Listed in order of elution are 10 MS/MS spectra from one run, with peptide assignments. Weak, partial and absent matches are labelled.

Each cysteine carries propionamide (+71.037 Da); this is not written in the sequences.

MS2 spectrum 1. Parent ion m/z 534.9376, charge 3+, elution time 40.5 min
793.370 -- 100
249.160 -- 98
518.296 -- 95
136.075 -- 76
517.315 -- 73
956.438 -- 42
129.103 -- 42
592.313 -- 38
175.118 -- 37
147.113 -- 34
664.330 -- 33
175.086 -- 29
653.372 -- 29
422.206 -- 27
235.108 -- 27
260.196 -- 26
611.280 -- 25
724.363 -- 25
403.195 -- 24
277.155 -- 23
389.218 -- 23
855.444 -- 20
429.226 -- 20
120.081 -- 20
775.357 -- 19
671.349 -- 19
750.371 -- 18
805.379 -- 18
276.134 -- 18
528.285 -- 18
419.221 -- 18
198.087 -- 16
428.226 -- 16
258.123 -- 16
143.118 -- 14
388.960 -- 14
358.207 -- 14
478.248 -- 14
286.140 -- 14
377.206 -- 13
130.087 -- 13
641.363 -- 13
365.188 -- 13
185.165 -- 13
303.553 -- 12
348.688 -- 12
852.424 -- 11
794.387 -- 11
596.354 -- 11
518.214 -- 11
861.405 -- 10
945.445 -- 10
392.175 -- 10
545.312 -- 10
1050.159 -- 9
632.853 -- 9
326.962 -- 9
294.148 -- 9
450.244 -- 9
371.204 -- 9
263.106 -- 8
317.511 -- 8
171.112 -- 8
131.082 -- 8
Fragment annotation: 147.113: y1 +K, 294.148: y2 +M[+15.9949], 365.188: y3 +A, 422.206: y4 +G, 592.313: y6 +GL, 611.280: b6, 724.363: b7 +I, 852.424: b8 +Q, 129.103: y1-H2O, 130.087: y1-NH3, 358.207: y4-CH4SO, 861.405: y9-NH3
Suggested sequence: DGTSHLIQSAGLGAM[+15.9949]K at M+1 (prob. 99%)

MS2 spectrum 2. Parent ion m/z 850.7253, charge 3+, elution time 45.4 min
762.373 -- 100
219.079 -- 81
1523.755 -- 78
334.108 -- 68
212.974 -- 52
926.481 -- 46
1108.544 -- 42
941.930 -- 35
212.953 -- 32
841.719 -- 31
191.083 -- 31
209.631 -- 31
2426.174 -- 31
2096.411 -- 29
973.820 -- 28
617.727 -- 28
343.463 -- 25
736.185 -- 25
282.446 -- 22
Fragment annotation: 1523.755: y14, 762.373: y14^2, 926.481: y18^2, 219.079: b2 +M[+15.9949]A, 334.108: b3 +D, 191.083: a2
Suggested sequence: M[+15.9949]ADYEAASAVPHATAEQLETSPSR at M+2 (prob. 60%)

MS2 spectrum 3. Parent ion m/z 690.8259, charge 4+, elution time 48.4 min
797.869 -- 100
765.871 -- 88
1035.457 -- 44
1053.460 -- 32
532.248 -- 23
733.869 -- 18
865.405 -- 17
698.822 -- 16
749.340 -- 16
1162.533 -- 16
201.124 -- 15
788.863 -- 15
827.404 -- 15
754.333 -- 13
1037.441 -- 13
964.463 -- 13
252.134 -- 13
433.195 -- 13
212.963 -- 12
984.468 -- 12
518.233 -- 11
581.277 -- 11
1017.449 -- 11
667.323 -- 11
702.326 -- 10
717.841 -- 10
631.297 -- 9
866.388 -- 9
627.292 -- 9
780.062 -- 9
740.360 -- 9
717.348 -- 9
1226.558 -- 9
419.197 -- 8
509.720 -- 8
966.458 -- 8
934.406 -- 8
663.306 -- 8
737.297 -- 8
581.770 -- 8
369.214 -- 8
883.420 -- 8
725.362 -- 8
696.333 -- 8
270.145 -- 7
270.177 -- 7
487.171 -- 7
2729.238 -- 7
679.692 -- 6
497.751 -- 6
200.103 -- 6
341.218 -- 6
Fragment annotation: 532.248: y9^2, 663.306: y11^2 +VM[+31.9898], 698.822: y12^2 +A, 749.340: y13^2 +T, 797.869: y14^2 +P, 702.326: b6, 433.195: b7^2 +Y, 1053.460: b9 +ST, 717.348: b19^3, 788.863: y14-H2O^2, 934.406: b8-H2O, 1035.457: b9-H2O, 518.233: b9-H2O^2, 252.134: int(PTA-H2O), 270.145: int(PTA), 369.214: int(PTAV)
Suggested sequence: KNPM[+15.9949]TNYSTIPTAVM[+31.9898]DHSISAFMR (prob. 35%)

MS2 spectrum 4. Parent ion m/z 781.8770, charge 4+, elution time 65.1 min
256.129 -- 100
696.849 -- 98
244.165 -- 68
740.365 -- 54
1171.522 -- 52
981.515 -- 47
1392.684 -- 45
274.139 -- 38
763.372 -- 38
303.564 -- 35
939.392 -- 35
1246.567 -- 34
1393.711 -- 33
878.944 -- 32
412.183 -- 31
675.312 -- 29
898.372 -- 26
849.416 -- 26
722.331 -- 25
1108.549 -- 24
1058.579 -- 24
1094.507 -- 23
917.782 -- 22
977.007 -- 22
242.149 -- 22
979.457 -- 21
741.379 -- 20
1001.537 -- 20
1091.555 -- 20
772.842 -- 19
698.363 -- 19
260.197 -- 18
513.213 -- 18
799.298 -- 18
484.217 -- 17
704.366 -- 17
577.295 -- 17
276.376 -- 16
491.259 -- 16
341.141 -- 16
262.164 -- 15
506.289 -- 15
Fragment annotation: 260.197: y2 +IK, 981.515: y8, 491.259: y8^2, 1392.684: y12, 696.849: y12^2, 740.365: y13^2 +S, 274.139: b3 +SSV, 1091.555: y9-H2O, 256.129: b3-H2O, 675.312: b13-H2O^2, 412.183: int(PGEQ), 722.331: int(PDHCVV)
Suggested sequence: SSVVDDMVHSNPVLYSPGEQPDHCVVIK at M+2 (prob. 55%); or SSVVDDMVHSN[+0.9840]PVLYSPGEQPDHCVVIK at M+1 (prob. 5%)

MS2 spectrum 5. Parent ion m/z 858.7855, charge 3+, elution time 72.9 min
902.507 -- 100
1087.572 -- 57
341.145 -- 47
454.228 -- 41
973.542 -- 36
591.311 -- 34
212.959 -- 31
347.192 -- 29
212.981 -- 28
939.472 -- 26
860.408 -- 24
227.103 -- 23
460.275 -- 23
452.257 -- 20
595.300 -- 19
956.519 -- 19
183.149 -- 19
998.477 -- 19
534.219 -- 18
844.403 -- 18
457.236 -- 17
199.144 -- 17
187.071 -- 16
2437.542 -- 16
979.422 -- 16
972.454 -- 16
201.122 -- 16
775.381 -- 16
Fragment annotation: 347.192: y3 +AEK, 460.275: y4 +I, 591.311: y5 +M, 902.507: y8 +PTI, 973.542: y9 +A, 1087.572: y10 +N, 199.144: b2 +VV, 956.519: y9-NH3, 454.228: b5-H2O, 187.071: int(DA), 201.122: int(SI)
Suggested sequence: VVDASIM[+15.9949]PSVVSGNLNAPTIMIAEK at M+2 (prob. 85%)

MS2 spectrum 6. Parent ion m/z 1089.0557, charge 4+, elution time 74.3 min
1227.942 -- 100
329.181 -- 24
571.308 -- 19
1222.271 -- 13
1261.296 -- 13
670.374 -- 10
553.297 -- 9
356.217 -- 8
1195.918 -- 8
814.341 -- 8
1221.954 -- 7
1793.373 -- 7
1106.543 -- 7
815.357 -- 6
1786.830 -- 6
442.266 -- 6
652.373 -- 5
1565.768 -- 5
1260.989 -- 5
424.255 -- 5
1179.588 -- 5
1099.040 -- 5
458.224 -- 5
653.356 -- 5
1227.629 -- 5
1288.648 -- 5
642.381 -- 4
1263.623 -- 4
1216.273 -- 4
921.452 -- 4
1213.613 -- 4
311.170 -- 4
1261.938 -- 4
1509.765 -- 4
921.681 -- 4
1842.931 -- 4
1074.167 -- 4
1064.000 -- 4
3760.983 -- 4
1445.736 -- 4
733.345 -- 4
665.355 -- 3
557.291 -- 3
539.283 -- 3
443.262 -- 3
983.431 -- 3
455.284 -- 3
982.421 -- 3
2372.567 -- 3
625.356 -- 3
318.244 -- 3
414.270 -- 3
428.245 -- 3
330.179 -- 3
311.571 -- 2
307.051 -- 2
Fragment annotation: 1106.543: y9, 733.345: y12^2 +PFD, 1786.830: y15 +PHS, 1099.040: y20^2, 1565.768: y28^2, 1227.942: y33^3, 329.181: b3 +SQL, 442.266: b4 +L, 571.308: b5 +E, 670.374: b6 +V, 311.170: b3-H2O, 424.255: b4-H2O, 553.297: b5-H2O, 652.373: b6-H2O, 653.356: b6-NH3, 1445.736: b13-H2O, 414.270: a4, 642.381: a6, 356.217: int(LLE), 455.284: int(LLEV), 665.355: int(PPQTQL)
Suggested sequence: SQLLEVPPQTQLEYTVTNLAGGPKPHSPFDSQYHETTLK at M+2 (prob. 40%); or SQLLEVPPQTQLEYTVTN[+0.9840]LAGGPKPHSPFDSQYHETTLK at M+1 (prob. 15%)

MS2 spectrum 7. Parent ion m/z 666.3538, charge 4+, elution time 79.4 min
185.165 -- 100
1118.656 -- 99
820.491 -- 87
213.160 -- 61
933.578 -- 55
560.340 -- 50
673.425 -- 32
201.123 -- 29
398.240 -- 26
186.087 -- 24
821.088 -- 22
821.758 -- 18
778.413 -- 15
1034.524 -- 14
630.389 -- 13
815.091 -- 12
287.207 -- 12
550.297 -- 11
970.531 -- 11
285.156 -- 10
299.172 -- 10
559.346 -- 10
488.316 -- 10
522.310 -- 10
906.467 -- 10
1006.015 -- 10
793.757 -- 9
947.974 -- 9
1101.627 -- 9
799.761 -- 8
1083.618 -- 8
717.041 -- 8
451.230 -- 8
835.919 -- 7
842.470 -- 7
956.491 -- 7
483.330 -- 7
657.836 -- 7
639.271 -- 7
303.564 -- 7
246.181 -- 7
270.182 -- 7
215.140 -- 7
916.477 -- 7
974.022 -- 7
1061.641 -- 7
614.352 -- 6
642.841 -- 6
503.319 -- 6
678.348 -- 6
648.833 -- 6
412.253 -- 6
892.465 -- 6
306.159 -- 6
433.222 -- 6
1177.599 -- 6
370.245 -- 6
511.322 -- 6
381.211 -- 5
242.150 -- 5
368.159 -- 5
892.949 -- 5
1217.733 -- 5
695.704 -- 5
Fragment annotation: 488.316: y4, 559.346: y5 +A, 630.389: y6 +A, 906.467: y8 +EM[+15.9949], 1034.524: y9 +Q, 642.841: y11^2 +HI, 835.919: y14^2 +AWE, 892.465: y15^2 +L, 956.491: y16^2 +Q, 1006.015: y17^2 +V, 821.088: y21^3, 201.123: b2 +TV, 370.245: y3-NH3, 842.470: y8-CH4SO, 970.531: y9-CH4SO, 947.974: y16-NH3^2, 974.022: y17-CH4SO^2
Suggested sequence: TVELAHVQLAWEHIQEM[+15.9949]AATVLR at M+1 (prob. 99%)

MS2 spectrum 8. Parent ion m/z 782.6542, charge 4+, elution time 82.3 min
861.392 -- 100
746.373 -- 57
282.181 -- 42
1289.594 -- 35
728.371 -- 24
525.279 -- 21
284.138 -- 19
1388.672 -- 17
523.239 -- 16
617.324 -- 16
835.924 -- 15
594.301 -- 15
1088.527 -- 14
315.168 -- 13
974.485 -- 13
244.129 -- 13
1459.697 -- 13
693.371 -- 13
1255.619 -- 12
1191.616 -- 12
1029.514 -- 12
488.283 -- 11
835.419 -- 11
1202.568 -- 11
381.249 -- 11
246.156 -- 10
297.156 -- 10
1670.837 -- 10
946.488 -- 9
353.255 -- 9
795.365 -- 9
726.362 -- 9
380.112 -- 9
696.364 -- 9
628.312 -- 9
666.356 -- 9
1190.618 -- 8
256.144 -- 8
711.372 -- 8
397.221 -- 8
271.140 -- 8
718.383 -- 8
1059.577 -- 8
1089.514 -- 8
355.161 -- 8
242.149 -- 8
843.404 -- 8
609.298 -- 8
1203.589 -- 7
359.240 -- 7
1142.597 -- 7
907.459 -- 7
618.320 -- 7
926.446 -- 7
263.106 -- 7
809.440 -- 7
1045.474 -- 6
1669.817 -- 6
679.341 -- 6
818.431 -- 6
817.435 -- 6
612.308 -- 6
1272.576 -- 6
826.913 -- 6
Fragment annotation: 246.156: y2 +AR, 359.240: y3 +L, 488.283: y4 +E, 617.324: y5 +E, 861.392: y7 +DE, 974.485: y8 +I, 1088.527: y9 +N, 1202.568: y10 +N, 1289.594: y11 +S, 1388.672: y12 +V, 1459.697: y13 +A, 1669.817: y15 +PI, 835.419: y15^2, 1190.618: y21^2, 244.129: b3 +TAA, 315.168: b4 +A, 746.373: b8, 1029.514: b10 +PW, 1142.597: b11 +L, 1272.576: y11-NH3, 826.913: y15-NH3^2, 297.156: b4-H2O, 728.371: b8-H2O, 718.383: a8, 242.149: int(LQ), 256.144: int(PW-CO), 271.140: int(AAQ), 282.181: int(PIA), 284.138: int(PW), 381.249: int(VPIA), 397.221: int(PWL), 525.279: int(PWLQ), 835.924: y15^2 isotope
Suggested sequence: TAAAQFGVPWLQSVPIAVSNNIDEEELAR at M+2 (prob. 99%)

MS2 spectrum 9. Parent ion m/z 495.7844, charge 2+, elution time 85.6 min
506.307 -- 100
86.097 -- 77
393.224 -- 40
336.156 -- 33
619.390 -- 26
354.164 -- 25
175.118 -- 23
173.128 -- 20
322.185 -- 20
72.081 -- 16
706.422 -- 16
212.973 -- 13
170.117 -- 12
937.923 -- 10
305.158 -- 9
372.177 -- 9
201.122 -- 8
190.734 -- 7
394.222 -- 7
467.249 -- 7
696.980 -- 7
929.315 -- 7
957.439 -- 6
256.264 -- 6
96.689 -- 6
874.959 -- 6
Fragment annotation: 175.118: y1 +R, 322.185: y2 +F, 393.224: y3 +A, 506.307: y4 +L, 619.390: y5 +L, 372.177: b3 +LEE, 305.158: y2-NH3, 354.164: b3-H2O, 467.249: b4-H2O, 86.097: imm L/I
Suggested sequence: LEELLAFR (prob. 85%); or ELELLAFR (prob. 10%)

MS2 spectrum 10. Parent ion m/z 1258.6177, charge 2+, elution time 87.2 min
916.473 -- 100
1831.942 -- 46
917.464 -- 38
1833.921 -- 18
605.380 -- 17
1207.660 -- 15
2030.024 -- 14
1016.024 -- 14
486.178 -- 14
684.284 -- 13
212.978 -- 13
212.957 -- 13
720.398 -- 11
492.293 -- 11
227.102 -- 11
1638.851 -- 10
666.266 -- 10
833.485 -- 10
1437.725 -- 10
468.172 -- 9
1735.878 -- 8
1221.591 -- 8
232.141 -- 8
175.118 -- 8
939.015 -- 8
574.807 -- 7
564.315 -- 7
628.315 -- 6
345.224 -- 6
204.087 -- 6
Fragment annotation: 175.118: y1 +R, 232.141: y2 +G, 345.224: y3 +L, 492.293: y4 +F, 605.380: y5 +L, 720.398: y6 +D, 833.485: y7 +L, 1207.660: y11, 1437.725: y13 +DD, 1831.942: y17, 916.473: y17^2, 2030.024: y19 +PT, 486.178: b5, 684.284: b7 +PT, 468.172: b5-H2O, 666.266: b7-H2O, 227.102: int(PE)
Suggested sequence: DGPESPTPPSLDDSSSILDLFLGR at M+1 (prob. 90%)

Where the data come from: Source species: Bos taurus. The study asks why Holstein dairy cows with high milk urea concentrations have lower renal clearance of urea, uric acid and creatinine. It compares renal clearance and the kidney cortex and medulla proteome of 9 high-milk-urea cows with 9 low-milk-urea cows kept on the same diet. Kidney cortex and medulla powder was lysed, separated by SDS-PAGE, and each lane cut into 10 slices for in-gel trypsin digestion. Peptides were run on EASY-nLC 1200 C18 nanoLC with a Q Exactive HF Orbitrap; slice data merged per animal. Sample conditions: strain: German Holstein; material: kidney cortex and medulla; medium: total mixed ration, 15% crude protein. Digested with trypsin. Spectra were acquired on Q Exactive HF.